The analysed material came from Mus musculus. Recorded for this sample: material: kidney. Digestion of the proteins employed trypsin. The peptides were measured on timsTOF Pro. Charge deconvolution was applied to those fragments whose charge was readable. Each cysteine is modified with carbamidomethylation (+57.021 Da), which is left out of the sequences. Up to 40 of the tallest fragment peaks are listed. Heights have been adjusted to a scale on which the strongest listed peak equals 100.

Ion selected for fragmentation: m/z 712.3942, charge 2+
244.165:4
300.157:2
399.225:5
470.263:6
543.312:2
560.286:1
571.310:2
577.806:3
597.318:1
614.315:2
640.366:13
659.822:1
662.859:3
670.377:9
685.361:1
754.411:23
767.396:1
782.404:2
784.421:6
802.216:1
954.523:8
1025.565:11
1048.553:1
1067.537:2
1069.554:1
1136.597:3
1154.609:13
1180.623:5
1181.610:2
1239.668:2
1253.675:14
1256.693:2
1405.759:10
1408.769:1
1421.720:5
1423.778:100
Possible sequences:
1. VAVEAK(+72.02)NPADLPK, highly likely, 90%
Modifications: lactylation on K6
Monoisotopic mass: 1422.7718 Da
Precursor error: +1.4 ppm
Bond coverage: 10 of 12
Taxon: Mus musculus
Neutral mass: 1422.774 Da
Assigned peaks: 244.165 -> y2+, 300.157 -> internal AVE, 399.225 -> b4+, 470.263 -> b5+, 543.312 -> y5+, 577.806 -> y10++, 640.366 -> y6+, 662.859 -> y12++, 670.377 -> b6+, 754.411 -> y7+, 767.396 -> b7-NH3+, 784.421 -> b7+, 954.523 -> y8+, 1025.565 -> y9+, 1067.537 -> b10+, 1136.597 -> y10-H2O+, 1154.609 -> y10+, 1180.623 -> b11+, 1253.675 -> y11+, 1423.778 -> parent+